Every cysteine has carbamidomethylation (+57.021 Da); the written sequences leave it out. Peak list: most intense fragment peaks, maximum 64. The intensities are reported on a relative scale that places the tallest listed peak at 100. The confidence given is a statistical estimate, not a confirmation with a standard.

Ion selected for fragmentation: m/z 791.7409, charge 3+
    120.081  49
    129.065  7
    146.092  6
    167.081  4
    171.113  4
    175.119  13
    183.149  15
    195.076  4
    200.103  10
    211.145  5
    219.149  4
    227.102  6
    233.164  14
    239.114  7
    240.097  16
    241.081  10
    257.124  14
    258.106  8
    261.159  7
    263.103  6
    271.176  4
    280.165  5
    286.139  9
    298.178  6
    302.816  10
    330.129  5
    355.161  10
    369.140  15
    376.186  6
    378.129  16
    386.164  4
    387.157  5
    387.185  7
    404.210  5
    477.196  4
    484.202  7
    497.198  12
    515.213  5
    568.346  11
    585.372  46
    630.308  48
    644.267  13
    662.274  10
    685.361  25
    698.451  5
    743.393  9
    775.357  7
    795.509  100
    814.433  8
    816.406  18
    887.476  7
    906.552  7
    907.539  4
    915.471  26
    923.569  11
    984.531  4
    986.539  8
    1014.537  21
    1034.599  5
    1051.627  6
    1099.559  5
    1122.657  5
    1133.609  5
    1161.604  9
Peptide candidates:
  EEQQFIFDDVAQQPIPSLLR: firm, 99%
Mods: none
Chemical formula: C107H165N27O34
Monoisotopic mass: 2372.2012 Da
Cleavages seen: 11 of 19
Source protein: Aminopeptidase N (pepN, B4EVC1)
Location: 515-534
Taxon: Proteus mirabilis
Measured neutral mass: 2372.201 Da
Residues whose order the peaks leave open: E1-Q3, F7-V10, P16-L19
Ions assigned: 120.081 = immonium F; 171.113 = int(VA); 175.119 = y1; 183.149 = int(PI-CO); 200.103 = int(AQ); 211.145 = int(PI); 233.164 = int(FI-CO); 240.097 = int(EQ-H2O); 241.081 = b2-H2O; 257.124 = int(QQ); 258.106 = int(EQ); 261.159 = int(FI); 263.103 = int(FD); 271.176 = y2-NH3; 280.165 = int(IPS-H2O); 286.139 = int(DVA); 298.178 = int(IPS); 330.129 = int(DDV); 369.140 = b3-H2O; 376.186 = int(IFD); 378.129 = int(FDD); 386.164 = int(EQQ); 387.157 = b3; 477.196 = int(FDDV); 497.198 = b4-H2O; 515.213 = b4; 568.346 = y5-NH3; 585.372 = y5; 644.267 = b5-H2O; 662.274 = b5; 698.451 = y6; 775.357 = b6; 795.509 = y7; 906.552 = y8-NH3; 923.569 = y8; 1034.599 = y9-NH3; 1051.627 = y9; 1122.657 = y10

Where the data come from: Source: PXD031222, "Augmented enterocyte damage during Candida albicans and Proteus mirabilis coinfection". Species in the dataset: Candida albicans and Proteus mirabilis HI4320. Experimental condition: strain: HI4320; medium: KBM cell culture medium; treatment: none (unconditioned medium); time: 5 h. Digestion was done with trypsin. Measurements were performed with Q Exactive HF as the instrument.